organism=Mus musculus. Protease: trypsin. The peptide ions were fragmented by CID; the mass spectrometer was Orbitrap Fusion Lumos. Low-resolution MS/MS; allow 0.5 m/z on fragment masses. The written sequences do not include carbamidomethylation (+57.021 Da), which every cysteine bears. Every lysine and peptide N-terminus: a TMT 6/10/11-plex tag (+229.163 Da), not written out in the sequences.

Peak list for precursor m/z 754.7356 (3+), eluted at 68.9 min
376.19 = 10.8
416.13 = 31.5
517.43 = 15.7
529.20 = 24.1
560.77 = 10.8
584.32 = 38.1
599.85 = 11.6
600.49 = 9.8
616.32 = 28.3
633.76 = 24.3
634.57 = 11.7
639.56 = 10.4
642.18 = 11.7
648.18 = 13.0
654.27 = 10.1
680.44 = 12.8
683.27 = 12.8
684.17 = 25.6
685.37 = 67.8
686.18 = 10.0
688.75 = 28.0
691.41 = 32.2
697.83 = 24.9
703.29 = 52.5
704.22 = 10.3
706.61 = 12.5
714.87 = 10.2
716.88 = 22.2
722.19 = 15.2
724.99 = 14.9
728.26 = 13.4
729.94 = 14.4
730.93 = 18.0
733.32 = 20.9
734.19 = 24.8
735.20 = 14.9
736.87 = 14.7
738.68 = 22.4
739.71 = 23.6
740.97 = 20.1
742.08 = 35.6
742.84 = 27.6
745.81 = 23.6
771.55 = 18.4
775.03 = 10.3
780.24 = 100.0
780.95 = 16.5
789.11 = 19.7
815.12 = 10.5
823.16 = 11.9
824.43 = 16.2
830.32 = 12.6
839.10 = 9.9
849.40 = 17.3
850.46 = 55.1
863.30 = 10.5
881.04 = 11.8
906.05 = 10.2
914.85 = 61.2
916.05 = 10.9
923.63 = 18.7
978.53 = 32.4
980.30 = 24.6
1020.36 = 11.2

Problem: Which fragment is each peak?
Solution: {"b(12)++": 780.24, "b(4)+": 685.37, "b(15)-H2O++": 914.85, "y(7)+": 850.46, "y(6)+": 703.29, "b(3)+": 584.32, "y(8)+": 978.53, "y(3)+": 416.13, "y(5)+": 616.32, "y(4)+": 529.20, "y(13)++": 740.97, "y(12)++": 683.27, "y(6)+ isotope": 704.22, "b(4)+ isotope": 686.18}

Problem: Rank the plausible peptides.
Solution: LQITPDSNGEQFSSLIQR (near certain, 99%)